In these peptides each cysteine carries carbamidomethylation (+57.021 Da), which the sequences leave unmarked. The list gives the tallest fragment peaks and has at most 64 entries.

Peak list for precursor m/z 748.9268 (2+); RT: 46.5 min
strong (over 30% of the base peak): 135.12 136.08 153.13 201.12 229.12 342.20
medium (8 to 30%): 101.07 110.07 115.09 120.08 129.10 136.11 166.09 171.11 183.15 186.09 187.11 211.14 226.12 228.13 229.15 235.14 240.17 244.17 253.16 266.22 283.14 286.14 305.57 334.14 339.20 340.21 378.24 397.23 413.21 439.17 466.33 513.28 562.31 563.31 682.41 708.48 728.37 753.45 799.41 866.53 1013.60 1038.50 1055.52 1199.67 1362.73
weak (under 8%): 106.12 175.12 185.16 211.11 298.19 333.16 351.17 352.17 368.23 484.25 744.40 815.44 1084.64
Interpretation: K[Label:13C(6)]YDAFLASESLIK[Label:13C(6)] (prob. 0.99)
Matched intensity: 35%; Bond coverage: 10 of 12; Source protein: Large ribosomal subunit protein uL1 (Rpl10a, P53026); Organism: Mus musculus; Observed mass: 1495.839 Da; Order not shown by the fragments: S8-E9, S10-L11
Peak identities: {"y1 +K[Label:13C(6)]": 153.13, "y2 +I": 266.22, "y4 +SL": 466.33, "y6 +SE": 682.41, "y7 +A": 753.45, "y8 +L": 866.53, "y9 +F": 1013.60, "y10 +A": 1084.64, "y11 +D": 1199.67, "y12 +Y": 1362.73, "b2 +K[Label:13C(6)]Y": 298.19, "b3 +D": 413.21, "b4 +A": 484.25, "b6 +FL": 744.40, "b7 +A": 815.44, "y1-H2O": 135.12, "y1-NH3": 136.11, "internal DAF": 334.14, "immonium F": 120.08, "immonium Y": 136.08}

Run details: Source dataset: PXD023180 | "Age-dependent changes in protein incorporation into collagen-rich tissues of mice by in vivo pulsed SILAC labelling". Sample: Mus musculus. Conditions of this sample: treatment: pulsed SILAC heavy lysine diet. enzyme=trypsin. Fragmentation mode: HCD.